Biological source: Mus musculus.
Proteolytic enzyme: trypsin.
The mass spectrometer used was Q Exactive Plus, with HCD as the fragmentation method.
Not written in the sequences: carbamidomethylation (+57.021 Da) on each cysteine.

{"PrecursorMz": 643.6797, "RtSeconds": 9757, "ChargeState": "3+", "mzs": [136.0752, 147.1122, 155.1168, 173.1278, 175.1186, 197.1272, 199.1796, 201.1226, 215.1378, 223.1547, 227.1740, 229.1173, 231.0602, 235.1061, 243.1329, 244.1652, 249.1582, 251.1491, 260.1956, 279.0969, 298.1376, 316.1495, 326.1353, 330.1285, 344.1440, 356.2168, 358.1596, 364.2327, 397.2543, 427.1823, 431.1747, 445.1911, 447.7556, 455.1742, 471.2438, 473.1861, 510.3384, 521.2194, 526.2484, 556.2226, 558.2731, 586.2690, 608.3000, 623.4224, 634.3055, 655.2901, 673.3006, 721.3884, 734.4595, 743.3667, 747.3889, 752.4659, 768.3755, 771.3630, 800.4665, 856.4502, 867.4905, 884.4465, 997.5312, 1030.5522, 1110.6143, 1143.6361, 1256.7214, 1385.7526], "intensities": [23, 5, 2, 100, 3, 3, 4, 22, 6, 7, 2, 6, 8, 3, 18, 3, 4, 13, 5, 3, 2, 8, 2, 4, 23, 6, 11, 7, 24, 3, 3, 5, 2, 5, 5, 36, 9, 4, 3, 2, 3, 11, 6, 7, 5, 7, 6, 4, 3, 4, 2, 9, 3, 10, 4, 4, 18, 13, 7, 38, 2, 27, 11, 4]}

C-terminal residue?
Residue: lysine (K).

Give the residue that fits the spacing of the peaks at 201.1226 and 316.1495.
Gap of 115.0269 observed, consistent with residue mass 115.0269 for aspartate (D).

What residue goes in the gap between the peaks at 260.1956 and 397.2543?
The difference is 137.0587, which corresponds to histidine (H), residue mass 137.0589.

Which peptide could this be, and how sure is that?
TVDDLEIIYDELLHIK (secure)

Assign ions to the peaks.
173.13 → a2
1030.55 → y8
473.19 → int. DDLE
1143.64 → y9
397.25 → y3
136.08 → imm. Y
344.14 → int. DDL
201.12 → b2
243.13 → int. LE
867.49 → y7
251.15 → int. LH
1256.72 → y10
358.16 → int. DLE
752.47 → y6
510.34 → y4
231.06 → int. DD
316.15 → b3
364.23 → int. LLH
623.42 → y5
655.29 → b6-18
223.15 → int. LH-28
215.14 → int. LE-28
229.12 → int. DL
673.30 → b6
356.22 → int. LEI
147.11 → y1
260.20 → y2
471.24 → int. DLEI
199.18 → int. II-28
1385.75 → y11
330.13 → int. VDD
521.22 → int. IYDE
526.25 → b5-18
431.17 → b4
734.46 → y6-18
279.10 → int. YD
768.38 → b7-18
298.14 → b3-18
227.17 → int. II